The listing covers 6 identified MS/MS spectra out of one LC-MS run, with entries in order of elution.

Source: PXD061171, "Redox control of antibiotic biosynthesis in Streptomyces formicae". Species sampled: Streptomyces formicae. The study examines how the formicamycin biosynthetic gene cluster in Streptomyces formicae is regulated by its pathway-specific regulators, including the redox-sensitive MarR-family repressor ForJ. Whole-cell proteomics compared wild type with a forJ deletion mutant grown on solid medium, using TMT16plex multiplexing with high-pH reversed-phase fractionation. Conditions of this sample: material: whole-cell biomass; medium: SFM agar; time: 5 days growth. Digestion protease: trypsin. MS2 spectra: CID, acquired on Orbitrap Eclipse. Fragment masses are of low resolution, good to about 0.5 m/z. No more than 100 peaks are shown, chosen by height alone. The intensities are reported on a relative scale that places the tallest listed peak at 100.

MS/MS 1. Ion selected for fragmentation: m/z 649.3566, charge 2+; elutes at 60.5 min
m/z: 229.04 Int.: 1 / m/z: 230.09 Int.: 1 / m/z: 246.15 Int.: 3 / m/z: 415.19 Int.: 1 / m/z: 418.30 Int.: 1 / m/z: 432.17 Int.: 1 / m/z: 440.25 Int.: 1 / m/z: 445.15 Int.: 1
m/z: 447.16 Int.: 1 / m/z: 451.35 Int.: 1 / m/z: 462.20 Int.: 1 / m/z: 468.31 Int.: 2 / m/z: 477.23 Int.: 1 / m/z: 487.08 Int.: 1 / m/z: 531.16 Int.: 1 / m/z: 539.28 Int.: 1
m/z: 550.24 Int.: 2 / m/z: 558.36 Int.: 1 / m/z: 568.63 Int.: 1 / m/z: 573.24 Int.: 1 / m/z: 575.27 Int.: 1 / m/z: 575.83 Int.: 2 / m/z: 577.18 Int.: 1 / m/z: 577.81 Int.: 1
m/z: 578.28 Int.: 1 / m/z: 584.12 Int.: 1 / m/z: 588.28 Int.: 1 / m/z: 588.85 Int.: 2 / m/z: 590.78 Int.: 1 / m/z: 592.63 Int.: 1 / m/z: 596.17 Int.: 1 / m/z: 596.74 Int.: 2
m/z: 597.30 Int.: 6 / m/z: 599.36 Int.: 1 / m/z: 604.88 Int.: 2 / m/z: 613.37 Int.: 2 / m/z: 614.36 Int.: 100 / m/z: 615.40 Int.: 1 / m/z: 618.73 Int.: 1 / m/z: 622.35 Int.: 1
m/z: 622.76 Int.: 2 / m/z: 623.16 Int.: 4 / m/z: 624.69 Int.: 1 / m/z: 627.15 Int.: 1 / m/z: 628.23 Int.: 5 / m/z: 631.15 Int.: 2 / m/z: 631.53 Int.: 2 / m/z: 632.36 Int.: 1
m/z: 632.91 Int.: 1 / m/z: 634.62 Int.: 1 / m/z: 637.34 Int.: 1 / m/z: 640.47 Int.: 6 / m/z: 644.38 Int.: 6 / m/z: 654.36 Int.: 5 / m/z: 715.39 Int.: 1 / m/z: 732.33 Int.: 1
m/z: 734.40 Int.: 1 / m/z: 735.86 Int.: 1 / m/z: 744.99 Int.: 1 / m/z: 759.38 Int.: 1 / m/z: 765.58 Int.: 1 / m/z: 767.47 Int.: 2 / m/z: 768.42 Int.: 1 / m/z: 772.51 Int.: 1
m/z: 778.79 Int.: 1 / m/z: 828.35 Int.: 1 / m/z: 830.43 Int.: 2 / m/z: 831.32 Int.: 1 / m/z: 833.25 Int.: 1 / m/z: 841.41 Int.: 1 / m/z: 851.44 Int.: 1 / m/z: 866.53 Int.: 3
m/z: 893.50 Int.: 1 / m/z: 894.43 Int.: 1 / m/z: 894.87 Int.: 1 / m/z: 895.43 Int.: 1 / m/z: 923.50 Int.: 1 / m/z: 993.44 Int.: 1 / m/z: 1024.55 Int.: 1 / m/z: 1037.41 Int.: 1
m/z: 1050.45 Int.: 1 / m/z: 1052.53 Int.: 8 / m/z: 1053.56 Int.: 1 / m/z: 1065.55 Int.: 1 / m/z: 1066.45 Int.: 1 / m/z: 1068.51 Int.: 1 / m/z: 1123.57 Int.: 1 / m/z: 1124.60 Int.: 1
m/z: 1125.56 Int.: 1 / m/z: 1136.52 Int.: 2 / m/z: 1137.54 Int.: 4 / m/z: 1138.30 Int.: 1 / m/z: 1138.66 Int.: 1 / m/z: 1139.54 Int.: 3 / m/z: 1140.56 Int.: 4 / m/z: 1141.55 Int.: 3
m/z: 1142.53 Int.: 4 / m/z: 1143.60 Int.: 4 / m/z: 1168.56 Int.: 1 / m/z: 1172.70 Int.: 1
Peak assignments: 246.15 (y2), 644.38 (y6), 830.43 (y8), 468.31 (b1), 654.36 (b3), 866.53 (b5), 1052.53 (b7), 640.47 (precursor-H2O++), 831.32 (y8 M+1), 1053.56 (b7 M+1)
Ranking: {"(tmtpro)-YADIVGEAR": "very likely, 90%"}
Modifications: a TMTpro tag on the N-terminus | Backbone bonds with an ion: 4 of 8 | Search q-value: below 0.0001 | Observed mass: 1296.699 Da

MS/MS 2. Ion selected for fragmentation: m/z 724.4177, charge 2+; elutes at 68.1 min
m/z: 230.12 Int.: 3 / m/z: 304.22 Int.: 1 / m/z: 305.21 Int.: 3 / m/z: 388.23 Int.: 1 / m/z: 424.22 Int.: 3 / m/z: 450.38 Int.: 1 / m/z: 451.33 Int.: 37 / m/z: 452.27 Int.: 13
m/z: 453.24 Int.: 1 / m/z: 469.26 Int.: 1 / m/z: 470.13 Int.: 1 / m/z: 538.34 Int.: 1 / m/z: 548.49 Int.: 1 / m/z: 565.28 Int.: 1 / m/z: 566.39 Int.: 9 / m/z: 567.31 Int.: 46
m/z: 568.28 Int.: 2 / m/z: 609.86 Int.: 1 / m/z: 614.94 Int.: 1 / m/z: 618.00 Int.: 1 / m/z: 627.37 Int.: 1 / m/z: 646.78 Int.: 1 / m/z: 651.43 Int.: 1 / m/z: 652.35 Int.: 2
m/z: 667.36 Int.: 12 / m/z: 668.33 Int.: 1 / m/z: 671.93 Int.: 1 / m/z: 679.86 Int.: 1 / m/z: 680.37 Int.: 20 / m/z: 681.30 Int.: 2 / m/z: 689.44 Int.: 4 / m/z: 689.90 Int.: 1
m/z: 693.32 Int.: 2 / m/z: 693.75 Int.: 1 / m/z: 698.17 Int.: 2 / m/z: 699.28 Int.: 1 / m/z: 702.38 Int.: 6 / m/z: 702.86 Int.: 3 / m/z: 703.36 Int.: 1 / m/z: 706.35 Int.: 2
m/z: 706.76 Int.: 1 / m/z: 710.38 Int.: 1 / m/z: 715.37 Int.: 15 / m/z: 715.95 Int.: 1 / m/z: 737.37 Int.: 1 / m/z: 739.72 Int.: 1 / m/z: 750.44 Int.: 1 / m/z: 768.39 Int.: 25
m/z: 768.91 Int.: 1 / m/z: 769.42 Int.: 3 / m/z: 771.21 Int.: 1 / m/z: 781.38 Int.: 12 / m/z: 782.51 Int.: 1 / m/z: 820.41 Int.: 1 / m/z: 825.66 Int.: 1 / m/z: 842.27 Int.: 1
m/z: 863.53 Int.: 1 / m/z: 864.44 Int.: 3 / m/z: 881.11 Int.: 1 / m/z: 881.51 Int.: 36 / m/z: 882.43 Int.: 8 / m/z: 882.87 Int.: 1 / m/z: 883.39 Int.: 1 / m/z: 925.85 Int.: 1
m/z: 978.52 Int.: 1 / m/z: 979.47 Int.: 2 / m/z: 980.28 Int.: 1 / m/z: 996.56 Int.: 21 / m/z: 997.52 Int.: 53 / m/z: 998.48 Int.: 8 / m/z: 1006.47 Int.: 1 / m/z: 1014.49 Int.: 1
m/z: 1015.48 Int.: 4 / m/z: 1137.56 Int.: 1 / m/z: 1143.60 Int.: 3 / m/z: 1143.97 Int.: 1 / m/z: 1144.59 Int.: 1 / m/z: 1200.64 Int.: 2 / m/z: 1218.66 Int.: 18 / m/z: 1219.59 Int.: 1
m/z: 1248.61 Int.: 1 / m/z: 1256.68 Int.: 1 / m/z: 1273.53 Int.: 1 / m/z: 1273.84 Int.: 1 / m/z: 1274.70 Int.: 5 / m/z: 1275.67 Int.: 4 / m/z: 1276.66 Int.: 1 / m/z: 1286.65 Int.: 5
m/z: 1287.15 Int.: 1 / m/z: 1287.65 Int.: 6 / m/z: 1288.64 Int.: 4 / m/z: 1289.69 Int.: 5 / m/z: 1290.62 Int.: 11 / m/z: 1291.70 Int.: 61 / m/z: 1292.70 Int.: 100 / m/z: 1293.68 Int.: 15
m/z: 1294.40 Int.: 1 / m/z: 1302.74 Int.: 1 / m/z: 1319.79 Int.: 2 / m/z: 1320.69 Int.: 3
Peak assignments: 451.33 (y1), 566.39 (y2), 667.36 (y3), 768.39 (y4), 881.51 (y5), 996.56 (y6), 452.27 (b1), 567.31 (b2), 680.37 (b3), 781.38 (b4), 882.43 (b5), 997.52 (b6), 424.22 (a1), 652.35 (a3), 715.37 (precursor-H2O++), 453.24 (b1 M+1), 568.28 (b2 M+1), 668.33 (y3 M+1), 681.30 (b3 M+1), 782.51 (b4 M+1), 998.48 (b6 M+1)
Ranking: {"(tmtpro)-FDITTDK(tmtpro)": "near certain, 99%"}
Modifications: a TMTpro tag on the N-terminus and a TMTpro tag on K7 | Backbone bonds with an ion: 6 of 6 | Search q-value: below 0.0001 | Observed mass: 1446.821 Da

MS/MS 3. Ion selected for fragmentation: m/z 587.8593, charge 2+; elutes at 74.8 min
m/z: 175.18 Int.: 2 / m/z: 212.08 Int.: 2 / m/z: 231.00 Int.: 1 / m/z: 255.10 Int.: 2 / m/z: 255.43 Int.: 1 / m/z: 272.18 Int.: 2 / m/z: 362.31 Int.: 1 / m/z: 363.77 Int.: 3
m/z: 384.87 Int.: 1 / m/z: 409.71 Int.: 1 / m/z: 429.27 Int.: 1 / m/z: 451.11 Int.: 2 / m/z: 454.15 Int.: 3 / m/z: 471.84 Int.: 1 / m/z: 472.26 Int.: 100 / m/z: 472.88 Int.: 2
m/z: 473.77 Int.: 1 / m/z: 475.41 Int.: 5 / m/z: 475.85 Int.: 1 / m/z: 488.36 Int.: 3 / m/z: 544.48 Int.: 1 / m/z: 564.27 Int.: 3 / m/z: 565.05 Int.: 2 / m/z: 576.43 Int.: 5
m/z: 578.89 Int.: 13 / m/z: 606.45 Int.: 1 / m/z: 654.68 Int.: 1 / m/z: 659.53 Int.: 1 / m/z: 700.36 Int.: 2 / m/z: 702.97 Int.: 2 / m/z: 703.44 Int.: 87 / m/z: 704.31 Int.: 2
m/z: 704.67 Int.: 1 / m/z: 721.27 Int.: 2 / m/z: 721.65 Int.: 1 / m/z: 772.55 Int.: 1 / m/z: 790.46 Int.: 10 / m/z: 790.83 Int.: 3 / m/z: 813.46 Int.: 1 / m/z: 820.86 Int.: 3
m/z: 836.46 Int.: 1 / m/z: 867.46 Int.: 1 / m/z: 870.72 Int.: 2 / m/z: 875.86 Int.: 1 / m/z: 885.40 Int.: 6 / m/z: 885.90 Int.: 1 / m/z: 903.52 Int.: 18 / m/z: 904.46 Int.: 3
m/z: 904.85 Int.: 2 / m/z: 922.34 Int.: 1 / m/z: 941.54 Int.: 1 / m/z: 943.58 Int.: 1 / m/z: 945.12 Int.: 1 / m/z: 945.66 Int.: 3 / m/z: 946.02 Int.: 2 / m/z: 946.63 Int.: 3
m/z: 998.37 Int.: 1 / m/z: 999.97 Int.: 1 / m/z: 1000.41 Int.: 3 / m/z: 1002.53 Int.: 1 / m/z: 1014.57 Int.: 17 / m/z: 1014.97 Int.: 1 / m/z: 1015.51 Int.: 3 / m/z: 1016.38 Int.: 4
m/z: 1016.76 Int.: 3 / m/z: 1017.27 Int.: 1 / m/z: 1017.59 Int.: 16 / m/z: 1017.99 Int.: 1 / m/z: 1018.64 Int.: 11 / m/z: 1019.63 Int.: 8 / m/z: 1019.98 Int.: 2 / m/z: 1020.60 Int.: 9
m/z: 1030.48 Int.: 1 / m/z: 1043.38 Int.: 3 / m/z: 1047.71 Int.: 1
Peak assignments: 472.26 (y4), 475.41 (b2), 703.44 (b4), 790.46 (b5), 903.52 (b6), 255.10 (y2-NH3), 885.40 (b6-H2O), 578.89 (precursor-H2O++), 704.31 (b4 M+1), 904.46 (b6 M+1)
Ranking: {"(tmtpro)-GLLDSIPR": "near certain, 99%"}
Modifications: a TMTpro tag on the N-terminus | Backbone bonds with an ion: 4 of 7 | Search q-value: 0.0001 | Observed mass: 1173.704 Da

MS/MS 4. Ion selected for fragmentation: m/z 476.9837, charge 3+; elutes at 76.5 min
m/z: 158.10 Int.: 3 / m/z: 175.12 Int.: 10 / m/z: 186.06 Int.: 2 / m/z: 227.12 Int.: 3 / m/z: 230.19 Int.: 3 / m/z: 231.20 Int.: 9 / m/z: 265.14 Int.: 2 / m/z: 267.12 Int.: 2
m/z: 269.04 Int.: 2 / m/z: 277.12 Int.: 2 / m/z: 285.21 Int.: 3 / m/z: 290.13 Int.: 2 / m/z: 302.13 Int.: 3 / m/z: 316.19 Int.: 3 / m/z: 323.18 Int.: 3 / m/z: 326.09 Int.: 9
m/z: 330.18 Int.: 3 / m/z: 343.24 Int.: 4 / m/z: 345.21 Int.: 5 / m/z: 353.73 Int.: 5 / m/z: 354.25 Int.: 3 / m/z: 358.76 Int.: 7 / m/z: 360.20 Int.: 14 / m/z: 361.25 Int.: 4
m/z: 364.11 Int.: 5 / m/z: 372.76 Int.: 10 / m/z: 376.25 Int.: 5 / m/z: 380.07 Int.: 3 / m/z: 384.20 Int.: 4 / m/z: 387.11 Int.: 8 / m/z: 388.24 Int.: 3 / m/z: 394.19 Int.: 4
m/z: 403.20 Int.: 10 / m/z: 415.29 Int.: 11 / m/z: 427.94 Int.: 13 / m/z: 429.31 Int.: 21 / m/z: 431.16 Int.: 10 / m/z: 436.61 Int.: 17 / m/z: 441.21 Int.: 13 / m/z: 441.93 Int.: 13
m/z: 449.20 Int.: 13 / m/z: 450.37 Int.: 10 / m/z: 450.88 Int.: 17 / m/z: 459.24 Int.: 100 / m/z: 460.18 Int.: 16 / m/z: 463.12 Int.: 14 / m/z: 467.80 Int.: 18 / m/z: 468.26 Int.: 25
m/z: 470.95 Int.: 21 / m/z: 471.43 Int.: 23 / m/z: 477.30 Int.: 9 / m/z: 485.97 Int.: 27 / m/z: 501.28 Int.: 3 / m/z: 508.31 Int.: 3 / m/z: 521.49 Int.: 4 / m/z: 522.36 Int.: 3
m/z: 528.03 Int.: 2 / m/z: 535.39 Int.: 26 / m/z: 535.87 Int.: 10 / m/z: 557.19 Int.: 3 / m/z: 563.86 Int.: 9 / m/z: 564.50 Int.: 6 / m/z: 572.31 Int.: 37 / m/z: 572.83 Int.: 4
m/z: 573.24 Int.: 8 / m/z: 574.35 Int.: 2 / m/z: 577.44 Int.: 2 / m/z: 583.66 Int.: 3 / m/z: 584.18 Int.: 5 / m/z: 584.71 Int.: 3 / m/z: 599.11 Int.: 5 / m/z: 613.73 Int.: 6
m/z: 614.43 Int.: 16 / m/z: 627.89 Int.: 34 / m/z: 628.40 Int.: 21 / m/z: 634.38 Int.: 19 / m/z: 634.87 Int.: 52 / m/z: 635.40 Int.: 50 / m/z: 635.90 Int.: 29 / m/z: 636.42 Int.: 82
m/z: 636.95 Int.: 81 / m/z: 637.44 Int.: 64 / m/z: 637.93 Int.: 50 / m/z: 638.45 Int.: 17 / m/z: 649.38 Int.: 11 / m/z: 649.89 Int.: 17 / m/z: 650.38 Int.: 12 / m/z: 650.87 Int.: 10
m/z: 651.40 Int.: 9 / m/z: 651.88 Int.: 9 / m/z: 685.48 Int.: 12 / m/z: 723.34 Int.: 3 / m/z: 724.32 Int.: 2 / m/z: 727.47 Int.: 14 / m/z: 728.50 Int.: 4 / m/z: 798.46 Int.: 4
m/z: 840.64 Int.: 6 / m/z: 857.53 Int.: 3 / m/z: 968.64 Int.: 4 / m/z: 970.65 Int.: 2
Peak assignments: 175.12 (y1), 360.20 (y3), 459.24 (y4), 572.31 (y5), 685.48 (y6), 798.46 (y7), 968.64 (y9), 231.20 (b1++), 372.76 (b4++), 857.53 (b5), 429.31 (b5++), 970.65 (b6), 485.97 (b6++), 535.39 (b7++), 563.86 (b8++), 627.89 (b9++), 441.21 (y4-H2O), 614.43 (b3-NH3), 727.47 (b4-NH3), 361.25 (y3 M+1), 460.18 (y4 M+1), 728.50 (b4-NH3 M+1)
Ranking: {"(tmtpro)-RGLLILVGQR": "near certain, 99%"}
Modifications: a TMTpro tag on the N-terminus | Backbone bonds with an ion: 8 of 9 | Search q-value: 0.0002 | Observed mass: 1427.929 Da

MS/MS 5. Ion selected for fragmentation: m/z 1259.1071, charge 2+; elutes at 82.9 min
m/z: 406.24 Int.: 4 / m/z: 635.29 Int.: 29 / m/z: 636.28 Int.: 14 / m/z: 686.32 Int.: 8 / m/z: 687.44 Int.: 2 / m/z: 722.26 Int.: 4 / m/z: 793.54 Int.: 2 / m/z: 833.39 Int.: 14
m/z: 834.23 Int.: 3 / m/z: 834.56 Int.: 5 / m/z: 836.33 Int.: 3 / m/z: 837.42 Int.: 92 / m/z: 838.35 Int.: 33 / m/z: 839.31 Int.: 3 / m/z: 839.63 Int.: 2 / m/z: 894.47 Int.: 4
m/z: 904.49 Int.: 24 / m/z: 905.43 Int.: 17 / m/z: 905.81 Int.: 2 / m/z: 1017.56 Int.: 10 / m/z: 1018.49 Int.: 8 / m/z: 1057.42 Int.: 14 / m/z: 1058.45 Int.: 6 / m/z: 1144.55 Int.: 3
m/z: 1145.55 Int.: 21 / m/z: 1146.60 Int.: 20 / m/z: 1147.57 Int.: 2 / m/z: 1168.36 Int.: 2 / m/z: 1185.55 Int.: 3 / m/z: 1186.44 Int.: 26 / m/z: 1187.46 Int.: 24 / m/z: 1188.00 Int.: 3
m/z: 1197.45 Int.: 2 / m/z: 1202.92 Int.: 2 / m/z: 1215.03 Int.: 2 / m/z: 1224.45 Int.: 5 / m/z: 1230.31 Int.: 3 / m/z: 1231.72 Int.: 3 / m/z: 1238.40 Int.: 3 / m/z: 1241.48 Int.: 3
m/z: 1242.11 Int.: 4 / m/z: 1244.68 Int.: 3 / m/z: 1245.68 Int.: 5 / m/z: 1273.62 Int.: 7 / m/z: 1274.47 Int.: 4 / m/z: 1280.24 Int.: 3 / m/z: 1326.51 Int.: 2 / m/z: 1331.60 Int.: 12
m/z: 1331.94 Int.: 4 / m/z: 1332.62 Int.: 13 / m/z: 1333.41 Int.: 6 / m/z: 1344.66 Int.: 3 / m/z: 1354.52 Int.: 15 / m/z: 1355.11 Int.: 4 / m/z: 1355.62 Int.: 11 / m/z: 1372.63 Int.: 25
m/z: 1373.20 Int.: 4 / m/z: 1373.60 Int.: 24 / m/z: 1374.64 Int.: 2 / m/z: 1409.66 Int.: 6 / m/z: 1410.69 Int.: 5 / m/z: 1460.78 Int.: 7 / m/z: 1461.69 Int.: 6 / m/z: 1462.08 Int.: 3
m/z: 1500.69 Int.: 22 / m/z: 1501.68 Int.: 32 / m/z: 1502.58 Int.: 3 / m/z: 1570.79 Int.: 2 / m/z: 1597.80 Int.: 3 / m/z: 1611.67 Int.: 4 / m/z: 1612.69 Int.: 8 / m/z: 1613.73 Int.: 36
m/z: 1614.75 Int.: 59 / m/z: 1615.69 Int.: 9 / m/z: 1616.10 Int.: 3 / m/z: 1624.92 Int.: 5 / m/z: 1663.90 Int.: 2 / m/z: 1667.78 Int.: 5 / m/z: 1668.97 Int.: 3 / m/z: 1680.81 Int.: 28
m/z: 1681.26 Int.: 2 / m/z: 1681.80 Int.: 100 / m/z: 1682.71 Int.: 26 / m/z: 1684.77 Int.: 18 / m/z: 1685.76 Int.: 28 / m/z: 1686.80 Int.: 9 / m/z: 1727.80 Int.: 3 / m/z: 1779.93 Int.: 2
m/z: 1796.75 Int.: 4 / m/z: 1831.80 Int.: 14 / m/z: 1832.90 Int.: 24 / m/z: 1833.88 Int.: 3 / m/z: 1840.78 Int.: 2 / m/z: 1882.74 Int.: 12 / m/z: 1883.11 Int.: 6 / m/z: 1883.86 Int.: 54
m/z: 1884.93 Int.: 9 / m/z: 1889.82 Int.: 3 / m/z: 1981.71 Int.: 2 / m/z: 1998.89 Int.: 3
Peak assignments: 686.32 (y6), 833.39 (y7), 904.49 (y8), 1017.56 (y9), 1145.55 (y10), 1244.68 (y11), 1331.60 (y12), 1460.78 (y13), 1680.81 (y15), 1882.74 (y17), 406.24 (b1), 635.29 (b3), 722.26 (b4), 837.42 (b5), 894.47 (b6), 1057.42 (b7), 1186.44 (b8), 1273.62 (b9), 1372.63 (b10), 1500.69 (b11), 1613.73 (b12), 1684.77 (b13), 1831.80 (b14), 1354.52 (b10-H2O), 1667.78 (b13-NH3), 1245.68 (a9), 1344.66 (a10), 636.28 (b3 M+1), 687.44 (y6 M+1), 834.23 (y7 M+1), 838.35 (b5 M+1), 905.43 (y8 M+1), 1018.49 (y9 M+1), 1058.45 (b7 M+1), 1187.46 (b8 M+1), 1274.47 (b9 M+1), 1461.69 (y13 M+1), 1668.97 (b13-NH3 M+1)
Ranking: {"(tmtpro)-TNDSDGYESVQIAFGEIDPR": "near certain, 99%"}
Modifications: a TMTpro tag on the N-terminus | Backbone bonds with an ion: 13 of 19 | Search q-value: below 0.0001 | Observed mass: 2516.200 Da

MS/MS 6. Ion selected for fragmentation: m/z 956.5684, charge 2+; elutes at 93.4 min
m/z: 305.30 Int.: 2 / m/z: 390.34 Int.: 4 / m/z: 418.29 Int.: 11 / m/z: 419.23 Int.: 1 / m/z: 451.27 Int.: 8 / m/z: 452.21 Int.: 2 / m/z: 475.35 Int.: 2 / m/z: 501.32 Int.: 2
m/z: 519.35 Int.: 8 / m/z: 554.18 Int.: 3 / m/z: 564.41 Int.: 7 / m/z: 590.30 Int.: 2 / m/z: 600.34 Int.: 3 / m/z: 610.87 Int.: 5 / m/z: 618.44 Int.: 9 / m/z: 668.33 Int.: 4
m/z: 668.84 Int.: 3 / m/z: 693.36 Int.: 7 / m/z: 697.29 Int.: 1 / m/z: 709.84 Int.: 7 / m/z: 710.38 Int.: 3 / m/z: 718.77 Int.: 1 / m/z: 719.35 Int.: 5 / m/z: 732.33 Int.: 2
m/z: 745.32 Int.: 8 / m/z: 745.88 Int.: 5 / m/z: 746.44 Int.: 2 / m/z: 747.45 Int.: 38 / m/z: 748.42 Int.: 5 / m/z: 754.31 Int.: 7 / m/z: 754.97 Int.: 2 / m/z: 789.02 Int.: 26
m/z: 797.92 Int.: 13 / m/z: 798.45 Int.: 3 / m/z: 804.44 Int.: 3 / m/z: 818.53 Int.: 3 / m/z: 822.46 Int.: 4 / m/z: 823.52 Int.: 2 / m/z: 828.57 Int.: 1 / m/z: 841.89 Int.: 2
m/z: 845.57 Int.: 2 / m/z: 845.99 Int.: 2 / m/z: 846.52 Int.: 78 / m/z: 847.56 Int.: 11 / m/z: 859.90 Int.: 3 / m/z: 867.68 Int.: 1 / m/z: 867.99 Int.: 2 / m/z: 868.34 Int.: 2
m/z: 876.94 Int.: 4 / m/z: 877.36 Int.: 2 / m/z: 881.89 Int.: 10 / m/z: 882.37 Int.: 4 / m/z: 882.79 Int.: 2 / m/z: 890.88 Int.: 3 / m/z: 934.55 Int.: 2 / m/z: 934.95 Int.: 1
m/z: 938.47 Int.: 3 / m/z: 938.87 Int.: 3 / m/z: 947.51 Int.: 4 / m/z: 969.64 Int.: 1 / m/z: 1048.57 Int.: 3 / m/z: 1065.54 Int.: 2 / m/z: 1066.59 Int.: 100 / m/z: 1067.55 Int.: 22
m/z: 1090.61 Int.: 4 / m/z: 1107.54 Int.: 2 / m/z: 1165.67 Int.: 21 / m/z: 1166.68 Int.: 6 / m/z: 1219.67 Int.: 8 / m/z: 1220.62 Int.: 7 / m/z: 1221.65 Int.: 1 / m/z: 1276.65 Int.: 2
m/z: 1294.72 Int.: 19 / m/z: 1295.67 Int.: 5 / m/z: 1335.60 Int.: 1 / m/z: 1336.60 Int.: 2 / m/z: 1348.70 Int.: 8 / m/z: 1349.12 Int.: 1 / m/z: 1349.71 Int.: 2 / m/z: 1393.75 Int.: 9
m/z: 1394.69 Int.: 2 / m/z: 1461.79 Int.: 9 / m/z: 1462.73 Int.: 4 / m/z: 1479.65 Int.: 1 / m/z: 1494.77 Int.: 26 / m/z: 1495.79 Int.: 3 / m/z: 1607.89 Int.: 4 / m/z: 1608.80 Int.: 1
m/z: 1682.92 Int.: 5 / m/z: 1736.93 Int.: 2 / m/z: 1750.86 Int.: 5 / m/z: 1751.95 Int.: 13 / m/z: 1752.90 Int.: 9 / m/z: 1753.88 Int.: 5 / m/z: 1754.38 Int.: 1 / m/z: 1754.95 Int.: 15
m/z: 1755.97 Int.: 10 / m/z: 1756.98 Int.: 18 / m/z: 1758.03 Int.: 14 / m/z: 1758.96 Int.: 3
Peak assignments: 451.27 (y1), 564.41 (y2), 693.36 (y3), 822.46 (y4), 1066.59 (y6), 1165.67 (y7), 1294.72 (y8), 1393.75 (y9), 1494.77 (y10), 418.29 (b1), 519.35 (b2), 618.44 (b3), 747.45 (b4), 846.52 (b5), 1090.61 (b7), 1219.67 (b8), 1348.70 (b9), 1461.79 (b10), 804.44 (y4-H2O), 1048.57 (y6-H2O), 501.32 (b2-H2O), 600.34 (b3-H2O), 390.34 (a1), 818.53 (a5), 947.51 (precursor-H2O++), 419.23 (b1 M+1), 452.21 (y1 M+1), 748.42 (b4 M+1), 823.52 (y4 M+1), 847.56 (b5 M+1), 1067.55 (y6 M+1), 1166.68 (y7 M+1), 1220.62 (b8 M+1), 1295.67 (y8 M+1), 1394.69 (y9 M+1), 1462.73 (b10 M+1), 1495.79 (y10 M+1)
Ranking: {"(tmtpro)-LTVEVPFEELK(tmtpro)": "near certain, 99%"}
Modifications: a TMTpro tag on the N-terminus and a TMTpro tag on K11 | Backbone bonds with an ion: 9 of 10 | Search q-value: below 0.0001 | Observed mass: 1911.122 Da